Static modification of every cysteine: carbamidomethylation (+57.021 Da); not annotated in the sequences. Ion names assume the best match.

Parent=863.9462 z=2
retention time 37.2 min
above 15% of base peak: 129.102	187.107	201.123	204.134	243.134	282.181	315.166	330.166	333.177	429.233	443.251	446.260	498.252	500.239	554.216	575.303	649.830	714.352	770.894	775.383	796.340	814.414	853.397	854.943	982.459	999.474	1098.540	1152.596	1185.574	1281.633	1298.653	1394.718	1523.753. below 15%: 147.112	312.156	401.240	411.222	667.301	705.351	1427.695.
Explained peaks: 147.112: y1 +K, 204.134: y2 +G, 333.177: y3 +E, 446.260: y4 +I, 575.303: y5 +E, 775.383: y7 +AE, 999.474: y9 +HS, 500.239: y9^2, 1098.540: y10 +V, 1185.574: y11 +S, 1298.653: y12 +L, 649.830: y12^2, 1427.695: y13 +E, 714.352: y13^2, 770.894: y14^2 +L, 814.414: y15^2 +S, 187.107: b2 +VS, 429.233: b4 +LE, 1152.596: b11, 1281.633: b12 +E, 1394.718: b13 +I, 1523.753: b14 +E, 129.102: y1-18, 315.166: y3-18, 705.351: y13-18^2, 282.181: b3-18, 411.222: b4-18, 401.240: a4, 854.943: parent-18^2, 201.123: internal SL, 243.134: internal LE, 312.156: internal SLE-18, 330.166: internal SLE, 443.251: internal SLEL
First choice: VSLELSVHSAEEIEGK (confidence 99%)
Monoisotopic mass: 1725.8785 Da | Bond coverage: 13 of 15

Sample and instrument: Note that fragmentation was by HCD. Material: synthetic peptides.